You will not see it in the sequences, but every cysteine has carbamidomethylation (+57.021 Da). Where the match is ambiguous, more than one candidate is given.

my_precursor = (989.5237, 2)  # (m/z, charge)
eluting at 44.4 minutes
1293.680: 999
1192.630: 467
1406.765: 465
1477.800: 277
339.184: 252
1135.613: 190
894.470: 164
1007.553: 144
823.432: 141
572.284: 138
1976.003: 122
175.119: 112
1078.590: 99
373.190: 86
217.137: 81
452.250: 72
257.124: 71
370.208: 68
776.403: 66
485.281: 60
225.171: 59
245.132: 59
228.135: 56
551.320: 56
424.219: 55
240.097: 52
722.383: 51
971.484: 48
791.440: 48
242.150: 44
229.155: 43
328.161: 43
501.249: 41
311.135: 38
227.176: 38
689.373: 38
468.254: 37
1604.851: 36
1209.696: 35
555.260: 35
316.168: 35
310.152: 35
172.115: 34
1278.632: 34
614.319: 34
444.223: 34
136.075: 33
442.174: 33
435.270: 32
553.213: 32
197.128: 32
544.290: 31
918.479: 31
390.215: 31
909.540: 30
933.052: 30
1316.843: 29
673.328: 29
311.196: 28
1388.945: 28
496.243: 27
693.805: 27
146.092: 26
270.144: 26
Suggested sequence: MLQQAITGGALATASEFIR (prob. 99%)
Calculated monoisotopic mass: 1977.0353 Da; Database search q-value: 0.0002; Protein: Uncharacterized protein (LOC112294774, A9SDP8); Protein positions: 126-144; Observed mass: 1977.033 Da
Ions assigned: [(1293.68, "y13"), (1192.63, "y12"), (1406.77, "y14"), (1477.80, "y15"), (1135.61, "y11"), (894.47, "y8"), (1007.55, "y9"), (823.43, "y7"), (572.28, "b5"), (175.12, "y1"), (1078.59, "y10"), (373.19, "b3"), (217.14, "a2"), (257.12, "int. QQ"), (370.21, "int. LQQ"), (245.13, "b2"), (722.38, "y6"), (242.15, "int. LQ"), (328.16, "int. QQA"), (501.25, "b4"), (555.26, "b5-NH3"), (435.27, "y3"), (544.29, "a5")]

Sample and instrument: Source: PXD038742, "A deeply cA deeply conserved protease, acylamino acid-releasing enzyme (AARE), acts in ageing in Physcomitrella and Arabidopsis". Sample conditions: organism: Physcomitrella patens. The protease used was trypsin. The peptides were measured on Q Exactive.